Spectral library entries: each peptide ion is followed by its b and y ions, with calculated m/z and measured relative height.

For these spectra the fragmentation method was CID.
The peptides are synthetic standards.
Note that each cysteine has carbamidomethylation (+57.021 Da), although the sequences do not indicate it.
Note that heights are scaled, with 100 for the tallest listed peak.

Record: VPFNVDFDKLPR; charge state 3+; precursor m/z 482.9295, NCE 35
- 175.119 | 3 y1
- 197.128 | 7 b2
- 272.172 | 52 y2
- 314.692 | 26 y5++
- 344.197 | 7 b3
- 385.256 | 36 y3
- 388.227 | 3 y6++
- 445.740 | 26 y7++
- 458.240 | 3 b4
- 531.766 | 10 b9++
- 552.296 | 7 y9++
- 588.308 | 10 b10++
- 625.830 | 71 y10++
- 628.378 | 3 y5
- 636.835 | 2 b11++
- 674.356 | 100 y11++

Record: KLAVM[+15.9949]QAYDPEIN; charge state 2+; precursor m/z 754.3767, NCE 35
- 246.145 | 2 y2
- 313.223 | 1 b3
- 412.292 | 7 b4
- 472.240 | 21 y4
- 559.327 | 4 b5
- 567.287 | 1 b10++
- 587.267 | 10 y5
- 631.808 | 24 b11++
- 687.386 | 11 b6
- 688.350 | 100 b12++
- 758.423 | 2 b7
- 821.368 | 2 y7
- 921.486 | 27 b8
- 949.426 | 2 y8
- 1036.513 | 63 b9
- 1096.462 | 2 y9
- 1262.609 | 12 b11
- 1266.567 | 1 y11

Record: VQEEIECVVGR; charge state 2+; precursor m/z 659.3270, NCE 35
- 228.134 | 20 b2
- 232.140 | 30 y2
- 331.209 | 20 y3
- 357.177 | 10 b3
- 430.277 | 10 y4
- 486.219 | 13 b4
- 545.763 | 4 y9++
- 590.308 | 31 y5
- 599.304 | 23 b5
- 609.793 | 15 y10++
- 719.350 | 58 y6
- 728.346 | 13 b6
- 832.435 | 31 y7
- 888.377 | 6 b7
- 961.477 | 32 y8
- 987.445 | 18 b8
- 1086.514 | 40 b9
- 1090.520 | 100 y9
- 1143.535 | 6 b10

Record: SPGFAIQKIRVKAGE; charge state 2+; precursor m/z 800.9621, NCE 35
- 242.114 | 2 b3
- 276.119 | 4 y3
- 386.737 | 2 y7++
- 389.182 | 6 b4
- 404.214 | 9 y4
- 415.232 | 3 b8++
- 450.785 | 4 y8++
- 460.219 | 14 b5
- 471.774 | 7 b9++
- 503.282 | 11 y5
- 514.814 | 9 y9++
- 549.825 | 10 b10++
- 571.356 | 16 y10++
- 573.303 | 10 b6
- 599.359 | 13 b11++
- 606.875 | 21 y11++
- 659.383 | 54 y6
- 663.406 | 82 b12++
- 680.409 | 35 y12++
- 698.925 | 47 b13++
- 701.362 | 13 b7
- 708.920 | 94 y13++
- 727.436 | 100 b14++
- 757.446 | 27 y14++
- 772.468 | 62 y7
- 829.457 | 10 b8
- 900.562 | 37 y8
- 942.541 | 20 b9
- 1028.621 | 42 y9
- 1098.642 | 20 b10
- 1141.705 | 32 y10
- 1197.710 | 15 b11
- 1212.742 | 22 y11
- 1359.811 | 3 y12
- 1416.832 | 6 y13
- 1453.864 | 1 b14

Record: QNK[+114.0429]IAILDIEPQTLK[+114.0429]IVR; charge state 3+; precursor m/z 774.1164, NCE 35
- 243.109 | 2 b2
- 274.187 | 2 y2
- 387.271 | 7 y3
- 422.274 | 1 y6++
- 505.785 | 2 b8++
- 534.830 | 100 y8++
- 598.331 | 2 b4
- 599.351 | 7 y9++
- 626.848 | 3 b10++
- 629.409 | 10 y4
- 655.893 | 9 y10++
- 669.368 | 3 b5
- 713.407 | 14 y11++
- 739.404 | 2 b12++
- 742.493 | 9 y5
- 782.452 | 1 b6
- 789.928 | 2 b13++
- 826.491 | 9 y13++
- 843.541 | 8 y6
- 846.470 | 1 b14++
- 862.009 | 21 y14++
- 895.536 | 4 b7
- 918.551 | 6 y15++
- 971.600 | 2 y7
- 1010.563 | 5 b8
- 1024.081 | 2 b16++
- 1039.620 | 4 y16++
- 1068.652 | 50 y8
- 1073.615 | 3 b17++
- 1096.642 | 1 y17++
- 1123.647 | 2 b9
- 1197.695 | 7 y9
- 1252.690 | 5 b10

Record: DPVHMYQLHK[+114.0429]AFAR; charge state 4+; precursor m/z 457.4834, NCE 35
- 175.119 | 1 y1
- 213.087 | 3 b2
- 246.156 | 2 y2
- 312.155 | 2 b3
- 353.703 | 5 y5++
- 372.163 | 3 b6++
- 374.511 | 1 b9+++
- 393.224 | 8 y3
- 416.560 | 6 y9+++
- 422.233 | 8 y6++
- 436.192 | 9 b7++
- 449.214 | 95 b4
- 464.262 | 3 y4
- 478.775 | 22 y7++
- 505.926 | 38 y11+++
- 527.926 | 3 b12+++
- 538.949 | 100 y12+++
- 542.804 | 13 y8++
- 551.605 | 2 b13+++
- 561.263 | 3 b9++
- 571.300 | 36 y13+++
- 580.255 | 2 b5
- 624.336 | 14 y9++
- 689.856 | 7 y10++
- 706.399 | 2 y5
- 743.318 | 2 b6
- 758.385 | 1 y11++

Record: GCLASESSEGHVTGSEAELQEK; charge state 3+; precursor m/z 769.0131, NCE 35
- 218.059 | 2 b2
- 276.155 | 1 y2
- 331.143 | 9 b3
- 402.181 | 8 b4
- 404.214 | 2 y3
- 489.213 | 3 b5
- 495.741 | 1 y9++
- 517.298 | 4 y4
- 546.264 | 1 y10++
- 558.225 | 2 b11++
- 595.799 | 1 y11++
- 607.759 | 3 b12++
- 618.255 | 3 b6
- 646.341 | 7 y5
- 658.283 | 9 b13++
- 664.328 | 5 y12++
- 686.794 | 3 b14++
- 692.839 | 4 y13++
- 705.287 | 7 b7
- 717.378 | 9 y6
- 730.310 | 4 b15++
- 757.360 | 19 y14++
- 792.319 | 2 b8
- 794.831 | 6 b16++
- 800.876 | 12 y15++
- 830.349 | 2 b17++
- 844.392 | 26 y16++
- 846.420 | 3 y7
- 894.871 | 4 b18++
- 908.913 | 21 y17++
- 921.362 | 1 b9
- 933.452 | 4 y8
- 951.413 | 4 b19++
- 952.429 | 83 y18++
- 987.948 | 100 y19++
- 990.474 | 14 y9
- 1015.442 | 3 b20++
- 1044.490 | 66 y20++
- 1079.963 | 5 b21++
- 1091.521 | 5 y10
- 1190.590 | 2 y11
- 1214.511 | 1 b12

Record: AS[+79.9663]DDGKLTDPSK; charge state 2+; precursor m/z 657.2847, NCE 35
- 234.145 | 3 y2
- 330.682 | 2 y6++
- 331.198 | 100 y3
- 354.070 | 1 b3
- 384.152 | 1 b7++
- 423.240 | 1 y8++
- 446.225 | 9 y4
- 469.097 | 3 b4
- 480.753 | 17 y9++
- 538.267 | 18 y10++
- 547.272 | 6 y5
- 584.232 | 3 b11++
- 621.766 | 8 y11++
- 660.356 | 3 y6
- 767.297 | 1 b7
- 788.451 | 2 y7
- 845.473 | 8 y8
- 868.345 | 4 b8
- 960.500 | 3 y9
- 983.372 | 30 b9
- 1167.457 | 3 b11

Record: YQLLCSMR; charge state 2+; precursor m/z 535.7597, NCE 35
- 175.119 | 1 y1
- 292.129 | 45 b2
- 306.159 | 2 y2
- 393.191 | 8 y3
- 405.213 | 20 b3
- 454.228 | 2 y7++
- 518.297 | 19 b4
- 553.222 | 22 y4
- 666.306 | 34 y5
- 678.328 | 3 b5
- 779.390 | 100 y6
- 896.400 | 2 b7

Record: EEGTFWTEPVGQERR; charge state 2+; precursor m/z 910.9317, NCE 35
- 331.220 | 8 y2
- 417.162 | 2 b4
- 421.236 | 6 y7++
- 629.320 | 8 y10++
- 645.343 | 2 y5
- 702.855 | 4 y11++
- 744.411 | 2 y6
- 753.378 | 4 y12++
- 781.889 | 100 y13++
- 823.876 | 4 b14++
- 841.464 | 29 y7
- 846.410 | 55 y14++
- 980.400 | 4 b8
- 1490.643 | 4 b13
- 1646.745 | 4 b14

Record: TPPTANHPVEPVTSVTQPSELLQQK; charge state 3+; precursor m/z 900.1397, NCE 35
- 403.230 | 2 y3
- 468.245 | 1 b5
- 471.766 | 3 y8++
- 516.314 | 5 y4
- 571.285 | 2 b11++
- 586.320 | 6 y10++
- 620.820 | 7 b12++
- 629.398 | 5 y5
- 635.854 | 2 y11++
- 671.344 | 5 b13++
- 679.370 | 2 y12++
- 714.859 | 5 b14++
- 719.347 | 2 b7
- 729.894 | 4 y13++
- 758.441 | 2 y6
- 764.394 | 26 b15++
- 779.428 | 2 y14++
- 814.918 | 17 b16++
- 816.400 | 2 b8
- 827.954 | 10 y15++
- 845.473 | 2 y7
- 878.947 | 78 b17++
- 915.468 | 2 b9
- 927.473 | 2 b18++
- 942.525 | 100 y8
- 970.989 | 2 b19++
- 990.536 | 4 y18++
- 1035.510 | 4 b20++
- 1044.511 | 6 b10
- 1070.584 | 14 y9
- 1092.053 | 9 b21++
- 1148.595 | 21 b22++
- 1171.632 | 37 y10
- 1212.624 | 11 b23++
- 1240.632 | 7 b12
- 1250.656 | 10 y23++
- 1270.700 | 2 y11
- 1276.653 | 6 b24++
- 1341.680 | 3 b13
- 1357.732 | 2 y12
- 1428.712 | 2 b14
- 1458.780 | 2 y13
- 1527.780 | 4 b15
- 1628.828 | 2 b16
- 1756.886 | 1 b17